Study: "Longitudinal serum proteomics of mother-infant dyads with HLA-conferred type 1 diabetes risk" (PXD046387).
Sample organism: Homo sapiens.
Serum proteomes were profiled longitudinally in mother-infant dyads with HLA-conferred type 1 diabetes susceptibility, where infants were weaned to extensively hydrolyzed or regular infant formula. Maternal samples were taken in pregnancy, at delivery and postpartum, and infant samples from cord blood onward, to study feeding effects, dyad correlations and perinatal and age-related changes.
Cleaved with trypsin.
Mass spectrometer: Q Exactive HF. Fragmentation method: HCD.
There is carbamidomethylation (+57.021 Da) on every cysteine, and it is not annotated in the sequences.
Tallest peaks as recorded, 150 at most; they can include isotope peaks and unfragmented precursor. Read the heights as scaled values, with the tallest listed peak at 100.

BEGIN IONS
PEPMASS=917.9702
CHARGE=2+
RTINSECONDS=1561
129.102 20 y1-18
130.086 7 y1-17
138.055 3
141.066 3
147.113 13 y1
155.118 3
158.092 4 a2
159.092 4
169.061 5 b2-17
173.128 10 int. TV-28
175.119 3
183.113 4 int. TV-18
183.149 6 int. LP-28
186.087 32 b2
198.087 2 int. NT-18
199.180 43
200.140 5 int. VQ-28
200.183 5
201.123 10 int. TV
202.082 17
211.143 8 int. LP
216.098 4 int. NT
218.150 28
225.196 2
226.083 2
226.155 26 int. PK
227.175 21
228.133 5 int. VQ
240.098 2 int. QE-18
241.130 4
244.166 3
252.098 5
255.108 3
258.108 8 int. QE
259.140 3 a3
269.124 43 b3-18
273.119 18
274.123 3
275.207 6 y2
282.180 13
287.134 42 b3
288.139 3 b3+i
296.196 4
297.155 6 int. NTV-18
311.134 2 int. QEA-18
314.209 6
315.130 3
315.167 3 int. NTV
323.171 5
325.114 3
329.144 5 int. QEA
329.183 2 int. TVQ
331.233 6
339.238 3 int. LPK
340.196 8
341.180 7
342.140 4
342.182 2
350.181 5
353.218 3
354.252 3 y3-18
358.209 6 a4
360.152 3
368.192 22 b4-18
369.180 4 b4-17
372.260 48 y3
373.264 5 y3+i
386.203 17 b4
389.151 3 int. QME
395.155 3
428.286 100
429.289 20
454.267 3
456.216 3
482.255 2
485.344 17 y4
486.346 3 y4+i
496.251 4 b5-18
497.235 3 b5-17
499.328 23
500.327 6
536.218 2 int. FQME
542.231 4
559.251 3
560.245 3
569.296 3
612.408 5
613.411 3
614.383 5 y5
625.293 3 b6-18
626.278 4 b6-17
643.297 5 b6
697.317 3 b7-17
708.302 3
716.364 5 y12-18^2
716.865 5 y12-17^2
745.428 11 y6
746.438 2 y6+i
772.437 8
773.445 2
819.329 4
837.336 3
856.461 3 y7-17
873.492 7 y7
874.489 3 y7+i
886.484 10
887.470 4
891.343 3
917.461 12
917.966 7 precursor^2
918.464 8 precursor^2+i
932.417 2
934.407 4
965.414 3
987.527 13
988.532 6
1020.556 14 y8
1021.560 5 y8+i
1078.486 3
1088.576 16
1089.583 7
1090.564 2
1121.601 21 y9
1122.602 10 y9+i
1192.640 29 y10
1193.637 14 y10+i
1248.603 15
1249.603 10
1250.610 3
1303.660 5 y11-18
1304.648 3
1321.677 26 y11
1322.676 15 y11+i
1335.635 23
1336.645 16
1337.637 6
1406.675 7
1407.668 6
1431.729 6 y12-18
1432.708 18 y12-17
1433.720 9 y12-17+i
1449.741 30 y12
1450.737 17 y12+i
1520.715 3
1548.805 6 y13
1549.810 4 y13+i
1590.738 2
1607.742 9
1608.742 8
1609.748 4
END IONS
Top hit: ANTVQEATFQMELPKK
Match confidence: 0.99
Other possibilities: n/a
Elemental formula: C80H131N21O26S | Monoisotopic mass: 1833.9295 Da | Explained intensity: 53% | Protein match: Inter-alpha-trypsin inhibitor heavy chain H4 (ITIH4, Q14624) | Position in protein: 61-76 | Taxon: Homo sapiens | Stretches of unproven order: A1-N2